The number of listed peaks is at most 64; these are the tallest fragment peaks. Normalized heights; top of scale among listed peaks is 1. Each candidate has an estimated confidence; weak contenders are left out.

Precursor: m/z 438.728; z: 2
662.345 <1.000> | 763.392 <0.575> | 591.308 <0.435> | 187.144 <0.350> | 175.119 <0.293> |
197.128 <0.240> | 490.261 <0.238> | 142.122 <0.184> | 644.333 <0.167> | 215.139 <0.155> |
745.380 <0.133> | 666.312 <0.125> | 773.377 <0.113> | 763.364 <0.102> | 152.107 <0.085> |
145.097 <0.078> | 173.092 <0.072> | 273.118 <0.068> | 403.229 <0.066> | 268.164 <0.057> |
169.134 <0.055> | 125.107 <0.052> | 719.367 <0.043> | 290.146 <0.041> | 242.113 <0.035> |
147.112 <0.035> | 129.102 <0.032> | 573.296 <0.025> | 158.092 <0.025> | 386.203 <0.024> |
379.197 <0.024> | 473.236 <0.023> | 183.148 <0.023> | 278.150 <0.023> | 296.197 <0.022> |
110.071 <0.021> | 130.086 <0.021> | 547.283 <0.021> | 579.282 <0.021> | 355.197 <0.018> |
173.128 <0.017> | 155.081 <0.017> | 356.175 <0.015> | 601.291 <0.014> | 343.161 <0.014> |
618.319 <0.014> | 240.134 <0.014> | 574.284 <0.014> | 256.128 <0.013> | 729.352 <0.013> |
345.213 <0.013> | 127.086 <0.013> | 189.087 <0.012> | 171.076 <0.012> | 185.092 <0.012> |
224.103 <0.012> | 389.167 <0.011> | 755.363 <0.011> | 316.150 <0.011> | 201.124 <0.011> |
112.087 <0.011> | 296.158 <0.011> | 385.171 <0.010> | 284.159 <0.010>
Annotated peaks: 666.31 y6, 763.36 y7, 290.15 y5^2+, 147.11 y1, 129.10 y1-18, 379.20 y3, 183.15 a2, 278.15 y2, 130.09 y1-17, 579.28 y5
ID: LPSAETMK, probability 90%
Chemical formula: C37H65N9O13S; Monoisotopic mass: 875.4423 Da; Bonds covered: 6 of 7; Observed mass: 875.441 Da; Stretches of unproven order: A4-E5
Probably co-isolated: LTATSIDR/2 at m/z 438.74, with 175.12 y1, 215.14 b2, 403.23 y3, 490.26 y4, 591.31 y5, 662.35 y6, 763.39 y7

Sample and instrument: The study provides deep proteomes of cell line models used in SARS-CoV-2 research (Calu-3, Caco-2, ACE2-transfected A549, Vero E6) and follows proteome changes upon SARS-CoV-2 infection of Vero E6 cells. It also builds spectral libraries for DIA and PRM assays of viral proteins. Experimental condition: material: cells. Protein cleavage by trypsin. The instrument was Orbitrap Fusion Lumos.